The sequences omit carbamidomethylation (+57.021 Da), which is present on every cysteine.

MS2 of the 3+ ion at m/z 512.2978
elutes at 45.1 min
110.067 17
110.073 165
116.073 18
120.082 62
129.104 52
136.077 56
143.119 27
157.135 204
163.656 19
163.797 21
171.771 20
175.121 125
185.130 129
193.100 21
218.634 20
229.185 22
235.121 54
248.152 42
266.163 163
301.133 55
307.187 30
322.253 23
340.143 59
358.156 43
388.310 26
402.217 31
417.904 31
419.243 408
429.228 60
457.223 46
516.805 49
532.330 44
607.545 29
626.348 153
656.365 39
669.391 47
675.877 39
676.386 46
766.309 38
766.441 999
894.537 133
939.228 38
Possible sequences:
  LAVGYHKPHIPFR: 99%
Calculated mass: 1533.8569 Da | Cleavages seen: 8 of 12 | Protein: Iduronate 2-sulfatase (IDS, P22304) | Residues: 221-233 | Precursor neutral mass: 1533.872 Da | Residues whose order the peaks leave open: L1-A2, G4-H6, P11-F12
Peaks accounted for: 766.44 [y6], 419.24 [y3], 157.14 [a2], 110.07 [immonium H], 266.16 [internal HK], 626.35 [y10(2+)], 894.54 [y7], 185.13 [b2], 175.12 [y1], 120.08 [immonium F], 429.23 [internal YHK], 136.08 [immonium Y], 301.13 [internal YH], 235.12 [internal PH], 669.39 [y5], 457.22 [internal VGYH], 532.33 [y4], 358.16 [internal GYH], 675.88 [y11(2+)], 402.22 [y3-NH3]

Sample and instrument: Organism(s): Homo sapiens. Acquired with HCD fragmentation.